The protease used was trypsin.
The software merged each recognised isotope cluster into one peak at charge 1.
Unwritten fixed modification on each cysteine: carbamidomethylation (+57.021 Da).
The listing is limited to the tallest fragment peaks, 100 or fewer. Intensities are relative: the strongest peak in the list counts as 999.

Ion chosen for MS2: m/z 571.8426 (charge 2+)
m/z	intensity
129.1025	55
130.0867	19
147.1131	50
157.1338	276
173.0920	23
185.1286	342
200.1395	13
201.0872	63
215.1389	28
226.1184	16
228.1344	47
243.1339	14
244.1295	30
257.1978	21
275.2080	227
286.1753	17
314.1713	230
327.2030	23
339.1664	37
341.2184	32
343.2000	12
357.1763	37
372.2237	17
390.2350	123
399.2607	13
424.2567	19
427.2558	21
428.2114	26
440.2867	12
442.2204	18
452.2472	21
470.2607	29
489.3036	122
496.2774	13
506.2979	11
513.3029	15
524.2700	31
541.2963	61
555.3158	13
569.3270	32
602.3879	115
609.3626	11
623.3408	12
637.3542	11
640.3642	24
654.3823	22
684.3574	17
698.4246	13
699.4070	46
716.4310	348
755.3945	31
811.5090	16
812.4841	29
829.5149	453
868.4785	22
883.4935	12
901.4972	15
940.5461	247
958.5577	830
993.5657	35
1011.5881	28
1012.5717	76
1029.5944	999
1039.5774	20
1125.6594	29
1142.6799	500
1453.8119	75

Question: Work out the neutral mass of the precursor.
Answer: 1141.671 Da, i.e. (m/z − 1.00728) × 2.

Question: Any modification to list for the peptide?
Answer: Negative.

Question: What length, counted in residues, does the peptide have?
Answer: 10 residues long.

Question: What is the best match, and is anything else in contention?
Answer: IAELNLVDKK - 99%

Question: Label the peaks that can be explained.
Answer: {"1029.5944": "y9", "958.5577": "y8", "1142.6799": "precursor", "829.5149": "y7", "716.4310": "y6", "185.1286": "b2", "157.1338": "a2", "940.5461": "y8-H2O", "314.1713": "b3", "275.2080": "y2", "390.2350": "y3", "489.3036": "y4", "602.3879": "y5", "1012.5717": "y9-NH3", "201.0872": "int. AE", "541.2963": "b5", "129.1025": "y1-H2O", "147.1131": "y1", "228.1344": "int. LN", "699.4070": "y6-NH3", "357.1763": "int. ELN", "339.1664": "int. ELN-H2O", "341.2184": "int. LNL", "524.2700": "b5-NH3", "244.1295": "int. DK", "470.2607": "int. ELNL", "812.4841": "y7-NH3", "215.1389": "int. EL-CO", "1011.5881": "y9-H2O", "428.2114": "int. AELN", "173.0920": "int. AE-CO", "327.2030": "int. NLV", "654.3823": "b6", "868.4785": "b8", "427.2558": "b4", "257.1978": "y2-H2O", "130.0867": "y1-NH3", "286.1753": "a3", "372.2237": "y3-H2O", "811.5090": "y7-H2O", "513.3029": "a5", "243.1339": "int. EL", "399.2607": "a4", "698.4246": "y6-H2O", "200.1395": "int. LN-CO", "440.2867": "int. LNLV", "343.2000": "int. VDK", "506.2979": "y9-H2O^2", "637.3542": "b6-NH3"}

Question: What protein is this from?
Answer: Hypoxia up-regulated protein 1 (LOC113508064, A0A7E5X2D5, Trichoplusia ni), residues 655 to 664; it is shared, with other genes numbering 1.

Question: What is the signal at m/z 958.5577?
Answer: m/z 958.5577 is due to y8, that is, the last 8 residues (ELNLVDKK), charge 1+.

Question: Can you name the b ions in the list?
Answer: b2, b3, b4, b5, b6 and b8.

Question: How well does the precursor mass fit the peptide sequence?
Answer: The calculated m/z equals 571.8426; accordingly, the error equals 0.0 ppm.